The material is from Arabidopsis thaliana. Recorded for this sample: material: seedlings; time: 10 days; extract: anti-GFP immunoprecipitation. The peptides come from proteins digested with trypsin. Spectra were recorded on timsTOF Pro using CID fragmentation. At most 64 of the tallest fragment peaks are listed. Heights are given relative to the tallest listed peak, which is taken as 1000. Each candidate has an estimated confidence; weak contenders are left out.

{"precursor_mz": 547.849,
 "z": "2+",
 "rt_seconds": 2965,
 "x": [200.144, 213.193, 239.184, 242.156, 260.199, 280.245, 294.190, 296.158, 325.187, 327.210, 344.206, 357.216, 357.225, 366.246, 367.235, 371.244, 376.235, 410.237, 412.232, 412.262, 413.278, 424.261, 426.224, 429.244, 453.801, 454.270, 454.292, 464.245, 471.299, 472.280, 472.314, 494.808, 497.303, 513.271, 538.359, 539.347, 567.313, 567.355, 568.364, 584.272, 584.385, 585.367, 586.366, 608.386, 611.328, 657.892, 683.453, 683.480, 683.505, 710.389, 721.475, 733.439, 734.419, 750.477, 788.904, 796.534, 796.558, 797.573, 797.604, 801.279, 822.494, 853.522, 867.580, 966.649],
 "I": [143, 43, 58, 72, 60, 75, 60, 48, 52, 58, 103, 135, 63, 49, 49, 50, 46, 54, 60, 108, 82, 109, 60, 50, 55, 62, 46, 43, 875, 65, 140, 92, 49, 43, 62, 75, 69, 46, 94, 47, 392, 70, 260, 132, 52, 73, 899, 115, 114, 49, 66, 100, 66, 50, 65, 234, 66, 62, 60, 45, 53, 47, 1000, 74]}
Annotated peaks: 260.199 is y(2) +LK, 471.299 is y(4) +PN, 584.385 is y(5) +L, 683.453 is y(6) +V, 796.534 is y(7) +L, 867.580 is y(8) +A, 966.649 is y(9) +V, 412.262 is b(4), 721.475 is b(7) +VLP, 357.216 is y(3)-NH3, 454.270 is y(4)-NH3, 567.355 is y(5)-NH3, 200.144 is a(2), 539.347 is precursor-NH3++, 424.261 is int. VLPN
Peptide: (cam)-AVALVLPNLK (fairly high, 85%)
Elemental formula: C51H91N13O13
Intensity explained: 56%
Neutral mass: 1093.683 Da